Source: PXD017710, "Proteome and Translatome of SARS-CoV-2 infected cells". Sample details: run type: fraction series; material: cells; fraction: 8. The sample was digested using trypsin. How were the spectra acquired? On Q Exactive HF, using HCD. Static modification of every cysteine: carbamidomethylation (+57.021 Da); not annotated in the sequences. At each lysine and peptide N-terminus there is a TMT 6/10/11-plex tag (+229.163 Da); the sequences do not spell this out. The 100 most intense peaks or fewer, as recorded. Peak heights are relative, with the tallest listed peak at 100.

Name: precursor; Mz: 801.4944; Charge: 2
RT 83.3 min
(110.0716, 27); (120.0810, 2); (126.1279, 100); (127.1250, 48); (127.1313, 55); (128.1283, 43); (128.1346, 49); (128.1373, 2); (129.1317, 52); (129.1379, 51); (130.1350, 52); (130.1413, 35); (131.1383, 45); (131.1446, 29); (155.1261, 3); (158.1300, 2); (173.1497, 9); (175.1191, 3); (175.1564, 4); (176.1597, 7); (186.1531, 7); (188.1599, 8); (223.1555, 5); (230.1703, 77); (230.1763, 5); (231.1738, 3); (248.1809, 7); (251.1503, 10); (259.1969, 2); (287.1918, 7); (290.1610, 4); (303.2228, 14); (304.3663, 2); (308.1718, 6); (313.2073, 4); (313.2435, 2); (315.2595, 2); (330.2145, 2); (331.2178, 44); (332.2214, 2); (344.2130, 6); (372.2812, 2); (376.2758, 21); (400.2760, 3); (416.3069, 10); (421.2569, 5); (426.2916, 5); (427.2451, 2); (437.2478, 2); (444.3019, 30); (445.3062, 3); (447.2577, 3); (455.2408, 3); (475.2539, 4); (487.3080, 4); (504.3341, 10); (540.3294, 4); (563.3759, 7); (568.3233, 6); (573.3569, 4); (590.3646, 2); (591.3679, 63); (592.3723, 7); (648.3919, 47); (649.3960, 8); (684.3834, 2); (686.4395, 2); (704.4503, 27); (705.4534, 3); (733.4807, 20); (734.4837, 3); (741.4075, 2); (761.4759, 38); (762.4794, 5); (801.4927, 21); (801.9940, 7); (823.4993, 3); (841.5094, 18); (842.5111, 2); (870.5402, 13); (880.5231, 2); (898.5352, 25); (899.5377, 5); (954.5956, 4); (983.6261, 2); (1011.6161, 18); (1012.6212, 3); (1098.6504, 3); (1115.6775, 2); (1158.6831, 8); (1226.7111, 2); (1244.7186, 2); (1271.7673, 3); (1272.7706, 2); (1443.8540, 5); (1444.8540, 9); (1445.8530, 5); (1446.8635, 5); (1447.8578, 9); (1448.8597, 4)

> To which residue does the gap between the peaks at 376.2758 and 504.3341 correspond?
Spacing 128.0583 -> glutamine (Q), residue mass 128.0586.

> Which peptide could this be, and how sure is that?
TLFGLHLSQK
Confidence: confident, 99%

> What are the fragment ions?
376.28 -> y1 +K, 504.33 -> y2 +Q, 704.45 -> y4 +LS, 841.51 -> y5 +H, 421.26 -> y5++, 954.60 -> y6 +L, 1158.68 -> y8 +FG, 1271.77 -> y9 +L, 331.22 -> b1 +T, 444.30 -> b2 +L, 591.37 -> b3 +F, 648.39 -> b4 +G, 761.48 -> b5 +L, 898.54 -> b6 +H, 1011.62 -> b7 +L, 1098.65 -> b8 +S, 1226.71 -> b9 +Q, 487.31 -> y2-NH3, 686.44 -> y4-H2O, 823.50 -> y5-H2O, 426.29 -> b2-H2O, 573.36 -> b3-H2O, 880.52 -> b6-H2O, 303.22 -> a1, 416.31 -> a2, 563.38 -> a3, 733.48 -> a5, 870.54 -> a6, 983.63 -> a7, 801.49 -> prec++, 223.16 -> LH-CO internal, 251.15 -> LH internal, 308.17 -> GLH internal, 455.24 -> FGLH internal, 110.07 -> imm(H), 120.08 -> imm(F), 230.17 -> tag ion, 126.13 -> reporter, 127.13 -> reporter, 127.13 -> reporter, 128.13 -> reporter, 128.13 -> reporter, 128.14 -> reporter, 129.13 -> reporter, 129.14 -> reporter, 130.14 -> reporter, 130.14 -> reporter, 131.14 -> reporter, 131.14 -> reporter, 231.17 -> tag ion isotope, 332.22 -> b1 isotope, 445.31 -> b2 isotope, 592.37 -> b3 isotope, 649.40 -> b4 isotope, 705.45 -> y4 isotope, 734.48 -> a5 isotope, 762.48 -> b5 isotope, 801.99 -> prec++ isotope, 842.51 -> y5 isotope, 899.54 -> b6 isotope, 1012.62 -> b7 isotope, 1272.77 -> y9 isotope

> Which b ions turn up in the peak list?
b1, b2, b3, b4, b5, b6, b7, b8 and b9.